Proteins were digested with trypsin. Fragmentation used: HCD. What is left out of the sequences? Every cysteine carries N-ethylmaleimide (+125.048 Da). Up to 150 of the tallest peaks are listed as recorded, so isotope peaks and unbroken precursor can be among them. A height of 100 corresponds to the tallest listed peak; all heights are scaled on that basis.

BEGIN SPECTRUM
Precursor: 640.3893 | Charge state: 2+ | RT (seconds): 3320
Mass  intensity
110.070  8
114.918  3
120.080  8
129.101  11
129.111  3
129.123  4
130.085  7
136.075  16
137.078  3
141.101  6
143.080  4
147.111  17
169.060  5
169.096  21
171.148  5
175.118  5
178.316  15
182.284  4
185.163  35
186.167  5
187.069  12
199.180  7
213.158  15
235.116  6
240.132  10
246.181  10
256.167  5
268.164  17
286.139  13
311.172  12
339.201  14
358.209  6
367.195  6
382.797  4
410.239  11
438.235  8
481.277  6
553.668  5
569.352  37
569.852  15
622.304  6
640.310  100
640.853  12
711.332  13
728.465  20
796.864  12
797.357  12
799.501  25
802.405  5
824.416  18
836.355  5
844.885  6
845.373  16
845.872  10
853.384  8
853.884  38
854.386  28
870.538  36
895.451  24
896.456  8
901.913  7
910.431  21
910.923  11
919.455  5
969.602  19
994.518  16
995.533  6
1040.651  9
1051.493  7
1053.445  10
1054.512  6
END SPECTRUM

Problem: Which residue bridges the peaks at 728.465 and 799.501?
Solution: gap=71.036; residue=alanine (A); residue mass=71.037

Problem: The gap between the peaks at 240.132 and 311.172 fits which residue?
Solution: Here the gap is 71.040, a match for alanine (A) with its residue mass of 71.037.

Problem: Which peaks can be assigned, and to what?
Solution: y1 +K 147.111 | y7 728.465 | y8 +A 799.501 | y9 +A 870.538 | y10 +V 969.602 | y11 +A 1040.651 | y12++ +P 569.352 | b2 +AA 143.080 | b3 +P 240.132 | b4 +A 311.172 | b5 +V 410.239 | b6 +A 481.277 | y1-H2O 129.101 | y1-NH3 130.085 | internal PAV 268.164 | internal APAV 339.201 | y12++ iso1 569.852

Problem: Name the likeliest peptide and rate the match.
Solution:
#1 AAPAVAAGNAIIIK (prob. 99%)

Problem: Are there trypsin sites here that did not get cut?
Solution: None.